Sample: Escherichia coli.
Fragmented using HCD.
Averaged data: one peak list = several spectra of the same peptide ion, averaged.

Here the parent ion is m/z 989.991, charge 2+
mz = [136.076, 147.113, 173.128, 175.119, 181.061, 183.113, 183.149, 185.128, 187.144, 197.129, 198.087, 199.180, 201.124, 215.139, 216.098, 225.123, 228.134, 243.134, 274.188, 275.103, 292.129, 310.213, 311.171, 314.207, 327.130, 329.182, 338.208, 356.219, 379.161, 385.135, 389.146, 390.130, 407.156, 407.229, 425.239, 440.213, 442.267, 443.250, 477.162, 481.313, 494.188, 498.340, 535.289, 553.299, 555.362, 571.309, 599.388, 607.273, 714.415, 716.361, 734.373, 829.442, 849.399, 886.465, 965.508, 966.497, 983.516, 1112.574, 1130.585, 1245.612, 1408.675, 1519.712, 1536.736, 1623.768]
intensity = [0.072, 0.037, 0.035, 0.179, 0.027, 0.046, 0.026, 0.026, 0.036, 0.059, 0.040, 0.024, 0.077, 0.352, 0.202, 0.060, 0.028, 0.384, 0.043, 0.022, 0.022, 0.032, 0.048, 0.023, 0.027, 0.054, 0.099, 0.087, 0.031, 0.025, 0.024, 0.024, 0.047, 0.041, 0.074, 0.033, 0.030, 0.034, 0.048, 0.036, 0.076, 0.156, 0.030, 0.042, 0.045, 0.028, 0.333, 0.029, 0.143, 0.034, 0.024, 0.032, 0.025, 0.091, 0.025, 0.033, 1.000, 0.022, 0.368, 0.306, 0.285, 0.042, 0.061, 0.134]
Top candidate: ELLSQYDFPGDDTPI[Methyl]VR (near certain, 99%)
Mods: methylation on I15
Molecular formula: C89H135N21O30
Bond coverage: 14 of 16
Order not shown by the fragments: E1-L2, P14-I15
Annotated peaks: {"Y immonium": 136.08, "int LS-CO": 173.13, "y1": 175.12, "int LS-H2O": 183.11, "int SQ-H2O": 198.09, "int LS": 201.12, "a2": 215.14, "int SQ": 216.10, "b2-H2O": 225.12, "b2": 243.13, "y2": 274.19, "int QY": 292.13, "int LSQ-H2O": 311.17, "int LLS": 314.21, "int LSQ": 329.18, "b3-H2O": 338.21, "b3": 356.22, "int SQY": 379.16, "int PGDD": 385.14, "int QYD": 407.16, "b4-H2O": 425.24, "int LLSQ": 442.27, "b4": 443.25, "y4-NH3": 481.31, "int SQYD": 494.19, "y4": 498.34, "b5-H2O": 553.30, "b5": 571.31, "y5": 599.39, "y6": 714.42, "b6-H2O": 716.36, "b6": 734.37, "y7": 829.44, "b7": 849.40, "y8": 886.47, "y9-H2O": 965.51, "y9-NH3": 966.50, "y9": 983.52, "y10-H2O": 1112.57, "y10": 1130.59, "y11": 1245.61, "y12": 1408.68, "y13-NH3": 1519.71, "y13": 1536.74, "y14": 1623.77}